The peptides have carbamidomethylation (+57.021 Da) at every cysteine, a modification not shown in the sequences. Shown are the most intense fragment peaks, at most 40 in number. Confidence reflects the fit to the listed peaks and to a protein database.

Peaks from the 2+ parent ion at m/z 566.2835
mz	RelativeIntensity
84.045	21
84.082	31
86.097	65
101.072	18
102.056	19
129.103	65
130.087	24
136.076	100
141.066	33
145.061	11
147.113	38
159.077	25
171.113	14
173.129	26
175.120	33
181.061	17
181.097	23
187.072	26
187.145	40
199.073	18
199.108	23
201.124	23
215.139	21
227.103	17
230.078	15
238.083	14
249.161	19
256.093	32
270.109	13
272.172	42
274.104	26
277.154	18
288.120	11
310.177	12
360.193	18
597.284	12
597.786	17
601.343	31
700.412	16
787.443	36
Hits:
1) (ac)-SSGASVNALQR (strong, 90%)
Formula: C45H78N16O18
Matched intensity: 30%
Bonds covered: 5 of 10
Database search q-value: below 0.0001
Protein match: Guanine nucleotide-binding protein subunit gamma (GNG10, A0ABI7WI94)
Location: 2-12
Assignments: y1+ at 175.120 | y5+ at 601.343 | y6+ at 700.412 | y7+ at 787.443 | b3+ at 274.104 | b2-H2O+ at 199.073 | b3-H2O+ at 256.093 | a1+ at 102.056 | imm Q-NH3 at 84.045 | imm L/I at 86.097 | imm Q at 101.072

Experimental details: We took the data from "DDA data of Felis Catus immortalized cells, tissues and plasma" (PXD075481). Sampled organism(s): Felis catus. Protease used: trypsin. MS/MS on Q Exactive HF, fragmentation by HCD.